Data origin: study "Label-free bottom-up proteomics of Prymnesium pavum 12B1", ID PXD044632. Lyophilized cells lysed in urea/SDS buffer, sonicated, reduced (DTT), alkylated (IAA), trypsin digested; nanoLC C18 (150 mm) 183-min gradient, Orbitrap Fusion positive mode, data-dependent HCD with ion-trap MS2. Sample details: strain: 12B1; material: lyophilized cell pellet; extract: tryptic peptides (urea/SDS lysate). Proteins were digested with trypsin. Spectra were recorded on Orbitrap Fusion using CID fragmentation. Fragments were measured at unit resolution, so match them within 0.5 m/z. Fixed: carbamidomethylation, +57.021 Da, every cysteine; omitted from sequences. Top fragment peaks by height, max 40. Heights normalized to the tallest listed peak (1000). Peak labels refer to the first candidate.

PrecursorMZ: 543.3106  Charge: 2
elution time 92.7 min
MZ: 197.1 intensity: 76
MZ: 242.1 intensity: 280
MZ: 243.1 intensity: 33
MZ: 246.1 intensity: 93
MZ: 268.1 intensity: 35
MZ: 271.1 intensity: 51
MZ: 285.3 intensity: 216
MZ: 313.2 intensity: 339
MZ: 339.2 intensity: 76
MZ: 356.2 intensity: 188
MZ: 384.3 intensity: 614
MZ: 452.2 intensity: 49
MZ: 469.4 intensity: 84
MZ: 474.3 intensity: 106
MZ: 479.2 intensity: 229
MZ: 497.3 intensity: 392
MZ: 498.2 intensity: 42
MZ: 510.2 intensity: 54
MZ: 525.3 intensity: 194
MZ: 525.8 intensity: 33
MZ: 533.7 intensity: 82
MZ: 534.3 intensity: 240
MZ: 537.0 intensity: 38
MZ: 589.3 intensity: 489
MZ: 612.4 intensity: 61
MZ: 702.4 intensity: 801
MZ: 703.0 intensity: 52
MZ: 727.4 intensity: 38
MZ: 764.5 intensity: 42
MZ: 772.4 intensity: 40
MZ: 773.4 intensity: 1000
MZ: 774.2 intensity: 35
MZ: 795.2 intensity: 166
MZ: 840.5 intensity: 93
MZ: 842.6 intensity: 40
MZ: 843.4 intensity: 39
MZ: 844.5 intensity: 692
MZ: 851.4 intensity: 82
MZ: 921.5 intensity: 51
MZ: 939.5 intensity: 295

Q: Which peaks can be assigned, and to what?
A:
246.1: y2 +VK
474.3: y4 +DL
589.3: y5 +D
702.4: y6 +L
773.4: y7 +A
844.5: y8 +A
242.1: b3 +AGL
313.2: b4 +A
384.3: b5 +A
497.3: b6 +L
612.4: b7 +D
727.4: b8 +D
840.5: b9 +L
939.5: b10 +V
921.5: b10-H2O
285.3: a4
356.2: a5
469.4: a6
479.2: b6-H2O or y9 2+
534.3: precursor-H2O 2+
498.2: b6 M+1

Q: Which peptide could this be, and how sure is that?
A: AGLAALDDLVK (99%)

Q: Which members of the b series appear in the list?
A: b3, b4, b5, b6, b7, b8, b9 and b10.

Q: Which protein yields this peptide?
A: TOG domain-containing protein (AB1Y20_001981, A0AB34J849), residues 2205 to 2215.

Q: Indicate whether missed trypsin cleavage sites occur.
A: None present.